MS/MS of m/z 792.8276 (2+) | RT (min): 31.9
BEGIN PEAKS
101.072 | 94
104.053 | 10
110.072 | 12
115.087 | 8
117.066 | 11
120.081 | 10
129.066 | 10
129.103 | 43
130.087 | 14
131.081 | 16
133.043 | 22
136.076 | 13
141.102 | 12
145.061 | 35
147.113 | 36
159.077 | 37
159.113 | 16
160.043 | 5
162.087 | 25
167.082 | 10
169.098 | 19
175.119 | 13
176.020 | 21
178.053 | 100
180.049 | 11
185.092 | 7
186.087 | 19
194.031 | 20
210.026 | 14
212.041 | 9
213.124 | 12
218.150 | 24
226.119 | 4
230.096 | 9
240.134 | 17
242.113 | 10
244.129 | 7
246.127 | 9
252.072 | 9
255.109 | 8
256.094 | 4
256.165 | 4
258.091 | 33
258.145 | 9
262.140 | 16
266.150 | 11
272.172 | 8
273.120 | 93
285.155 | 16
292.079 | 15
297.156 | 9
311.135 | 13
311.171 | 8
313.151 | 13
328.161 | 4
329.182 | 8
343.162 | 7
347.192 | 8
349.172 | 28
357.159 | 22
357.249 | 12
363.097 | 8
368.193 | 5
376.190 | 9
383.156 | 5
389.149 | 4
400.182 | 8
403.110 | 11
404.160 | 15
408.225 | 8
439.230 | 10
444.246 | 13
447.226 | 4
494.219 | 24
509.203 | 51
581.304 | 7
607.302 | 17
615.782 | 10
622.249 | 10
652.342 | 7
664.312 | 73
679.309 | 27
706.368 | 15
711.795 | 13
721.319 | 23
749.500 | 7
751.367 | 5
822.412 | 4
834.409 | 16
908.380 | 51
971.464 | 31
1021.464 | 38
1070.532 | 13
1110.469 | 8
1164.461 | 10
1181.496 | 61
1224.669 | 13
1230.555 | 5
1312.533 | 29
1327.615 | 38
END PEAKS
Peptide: SGQMC[Carbamidomethyl]LDNGLC[Carbamidomethyl]SDK, confident
Monoisotopic mass: 1583.6378 Da | Backbone bonds with an ion: 10 of 13 | Measured neutral mass: 1583.641 Da | Residues the ladder does not order: S1-G2, D7-N8, G9-L10
Annotation: 101.072 -> imm Q; 104.053 -> imm M; 117.066 -> a2; 129.103 -> y1-H2O; 130.087 -> y1-NH3; 133.043 -> imm C(cam); 145.061 -> b2; 147.113 -> y1; 244.129 -> y2-H2O; 255.109 -> b3-H2O; 256.094 -> b3-NH3; 262.140 -> y2; 273.120 -> b3; 285.155 -> NGL internal; 343.162 -> LDN internal; 349.172 -> y3; 363.097 -> C[Carbamidomethyl]SD internal; 389.149 -> C[Carbamidomethyl]LD internal; 400.182 -> LDNG internal; 404.160 -> b4; 509.203 -> y4; 679.309 -> y6; 711.795 -> y12-H2O++; 908.380 -> y8; 1021.464 -> y9; 1164.461 -> y10-NH3; 1181.496 -> y10; 1312.533 -> y11
Likely also present: SAVPC[Carbamidomethyl]VHIVC[Carbamidomethyl]DEAK [z=2] - 159.077 -> b2; 218.150 -> y2; 258.145 -> b3; 347.192 -> y3; 622.249 -> y5; 721.319 -> y6; 834.409 -> y7; 971.464 -> y8; 1070.532 -> y9; 1230.555 -> y10; 1327.615 -> y11

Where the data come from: The material is from Macrostomum lignano. Conditions of this sample: strain: DV1; material: tail tissue; extract: deglycosylated. The proteins had been digested by trypsin. Instrument: Q Exactive, HCD.